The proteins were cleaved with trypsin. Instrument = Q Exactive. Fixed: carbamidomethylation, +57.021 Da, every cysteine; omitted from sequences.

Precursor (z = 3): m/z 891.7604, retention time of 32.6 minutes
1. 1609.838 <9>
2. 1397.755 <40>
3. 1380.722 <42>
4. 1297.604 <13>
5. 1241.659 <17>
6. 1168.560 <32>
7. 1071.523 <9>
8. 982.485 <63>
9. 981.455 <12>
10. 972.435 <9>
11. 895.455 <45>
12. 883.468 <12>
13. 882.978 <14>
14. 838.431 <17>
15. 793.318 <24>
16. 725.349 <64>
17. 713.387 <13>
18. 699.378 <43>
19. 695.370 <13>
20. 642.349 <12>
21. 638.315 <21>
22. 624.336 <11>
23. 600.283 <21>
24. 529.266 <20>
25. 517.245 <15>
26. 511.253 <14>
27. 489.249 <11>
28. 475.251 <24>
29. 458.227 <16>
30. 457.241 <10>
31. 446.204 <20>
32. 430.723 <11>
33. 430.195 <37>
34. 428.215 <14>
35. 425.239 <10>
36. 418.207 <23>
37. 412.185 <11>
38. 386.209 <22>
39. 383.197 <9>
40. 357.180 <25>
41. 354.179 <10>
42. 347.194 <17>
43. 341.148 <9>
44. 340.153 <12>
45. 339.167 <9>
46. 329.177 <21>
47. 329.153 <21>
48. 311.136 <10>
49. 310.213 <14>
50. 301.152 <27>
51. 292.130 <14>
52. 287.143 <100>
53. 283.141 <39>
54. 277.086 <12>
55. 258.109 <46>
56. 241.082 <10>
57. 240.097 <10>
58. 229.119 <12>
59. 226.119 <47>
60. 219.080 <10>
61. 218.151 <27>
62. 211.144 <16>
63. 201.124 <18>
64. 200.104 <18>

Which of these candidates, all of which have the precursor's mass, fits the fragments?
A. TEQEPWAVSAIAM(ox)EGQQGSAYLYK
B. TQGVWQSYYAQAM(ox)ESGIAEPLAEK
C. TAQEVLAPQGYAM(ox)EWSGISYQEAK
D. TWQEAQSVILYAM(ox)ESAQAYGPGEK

C (TAQEVLAPQGYAM(ox)EWSGISYQEAK). Totals of matched b and y ions: 1 for A, 2 for B, 15 for C and 0 for D.

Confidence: 0.99
Identified fragments: 218.151 is y2 +AK, 347.194 is y3 +E, 475.251 is y4 +Q, 638.315 is y5 +Y, 725.349 is y6 +S, 838.431 is y7 +I, 895.455 is y8 +G, 982.485 is y9 +S, 1168.560 is y10 +W, 1297.604 is y11 +E, 301.152 is b3 +TAQ, 430.195 is b4 +E, 529.266 is b5 +V, 642.349 is b6 +L, 713.387 is b7 +A, 201.124 is y2-NH3, 457.241 is y4-H2O, 458.227 is y4-NH3, 972.435 is y17-NH3++, 283.141 is b3-H2O, 412.185 is b4-H2O, 511.253 is b5-H2O, 624.336 is b6-H2O, 695.370 is b7-H2O, 200.104 is internal AQ, 219.080 is internal AM(ox), 226.119 is internal PQ, 229.119 is internal EV, 240.097 is internal QE-H2O, 258.109 is internal QE, 277.086 is internal M(ox)E, 292.130 is internal YQ, 339.167 is internal QEV-H2O, 354.179 is internal APQG, 357.180 is internal QEV, 428.215 is internal AQEV, 446.204 is internal PQGY, 517.245 is internal PQGYA